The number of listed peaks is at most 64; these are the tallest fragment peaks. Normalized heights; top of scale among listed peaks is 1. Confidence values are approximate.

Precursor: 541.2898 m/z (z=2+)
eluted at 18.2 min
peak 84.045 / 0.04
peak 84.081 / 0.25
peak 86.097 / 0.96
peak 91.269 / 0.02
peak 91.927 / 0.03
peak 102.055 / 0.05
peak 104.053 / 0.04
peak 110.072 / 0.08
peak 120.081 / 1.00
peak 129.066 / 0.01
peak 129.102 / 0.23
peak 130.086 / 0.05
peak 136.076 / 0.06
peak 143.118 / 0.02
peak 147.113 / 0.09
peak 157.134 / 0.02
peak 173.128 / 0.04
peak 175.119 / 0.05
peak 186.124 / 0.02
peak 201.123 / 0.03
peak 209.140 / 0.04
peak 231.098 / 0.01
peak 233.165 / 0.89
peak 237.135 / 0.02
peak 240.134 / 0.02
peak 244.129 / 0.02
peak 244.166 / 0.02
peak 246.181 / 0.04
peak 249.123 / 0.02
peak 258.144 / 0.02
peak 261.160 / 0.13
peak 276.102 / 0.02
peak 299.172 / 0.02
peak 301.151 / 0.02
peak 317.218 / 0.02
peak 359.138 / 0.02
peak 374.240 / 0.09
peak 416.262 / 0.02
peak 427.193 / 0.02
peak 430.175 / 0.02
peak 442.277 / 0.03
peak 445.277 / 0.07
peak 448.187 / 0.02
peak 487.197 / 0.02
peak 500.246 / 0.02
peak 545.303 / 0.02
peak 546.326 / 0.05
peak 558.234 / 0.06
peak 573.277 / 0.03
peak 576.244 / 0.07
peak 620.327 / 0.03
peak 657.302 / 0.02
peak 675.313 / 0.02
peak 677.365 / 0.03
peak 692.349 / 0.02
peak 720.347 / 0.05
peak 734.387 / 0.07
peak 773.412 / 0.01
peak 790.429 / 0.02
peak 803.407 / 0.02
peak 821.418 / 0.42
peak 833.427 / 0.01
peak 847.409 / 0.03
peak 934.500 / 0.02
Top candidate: FISGMTAGAVK (99%)
Modifications: none
Formula: C48H80N12O14S
Share of listed intensity explained: 81%
Bonds covered: 10 of 10
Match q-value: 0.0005
Source protein: Binding-protein-dependent transport systems inner membrane component (Cthe_1018, A3DE71)
Residues: 278-288
Residues the ladder does not order: none
Peaks accounted for: 120.081 F immonium; 86.097 L/I immonium; 233.165 a2+; 821.418 y9+; 84.081 K-NH3 immonium; 129.102 y1-H2O+; 261.160 b2+; 147.113 y1+; 374.240 y4+; 734.387 y8+; 445.277 y5+; 546.326 y6+; 130.086 y1-NH3+; 246.181 y2+; 104.053 M immonium; 173.128 int. IS-CO; 201.123 int. IS; 677.365 y7+; 317.218 y3+; 301.151 int. TAGA; 240.134 int. ISG-H2O; 803.407 y9-H2O+; 276.102 int. SGM; 299.172 int. AGAV; 258.144 int. ISG; 934.500 y10+; 129.066 int. AG

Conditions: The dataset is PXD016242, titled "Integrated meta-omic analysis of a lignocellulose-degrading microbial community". Enzymatic digestion was performed using trypsin. MS/MS on Q Exactive, fragmentation by HCD.